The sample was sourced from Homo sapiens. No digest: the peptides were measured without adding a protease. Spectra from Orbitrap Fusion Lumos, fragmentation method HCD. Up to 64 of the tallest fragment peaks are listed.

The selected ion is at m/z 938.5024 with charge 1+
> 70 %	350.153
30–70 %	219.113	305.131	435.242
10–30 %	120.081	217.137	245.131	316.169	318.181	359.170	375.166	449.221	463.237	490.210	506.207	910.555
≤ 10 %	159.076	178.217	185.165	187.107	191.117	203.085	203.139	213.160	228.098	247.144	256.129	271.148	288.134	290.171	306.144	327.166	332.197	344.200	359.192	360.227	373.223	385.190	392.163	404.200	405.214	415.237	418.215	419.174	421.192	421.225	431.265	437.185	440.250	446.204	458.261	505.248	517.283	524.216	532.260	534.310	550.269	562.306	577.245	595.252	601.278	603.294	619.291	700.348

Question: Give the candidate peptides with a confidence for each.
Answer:
#1 FAMIVSSAL, probability 0.99

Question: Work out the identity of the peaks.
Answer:
- y(2) +AL, 203.139
- y(3) +S, 290.171
- b(2) +FA, 219.113
- b(3) +M, 350.153
- b(4) +I, 463.237
- b(5) +V, 562.306
- y(4)-H2O, 359.192
- y(5)-H2O, 458.261
- a(2), 191.117
- a(4), 435.242
- a(5), 534.310
- AMI internal, 316.169
- MIV internal, 344.200
- AMIV internal, 415.237
- Imm-F, 120.081

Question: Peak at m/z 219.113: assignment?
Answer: The m/z 219.113 peak is b(2), meaning the first 2 residues (FA), charge 1+.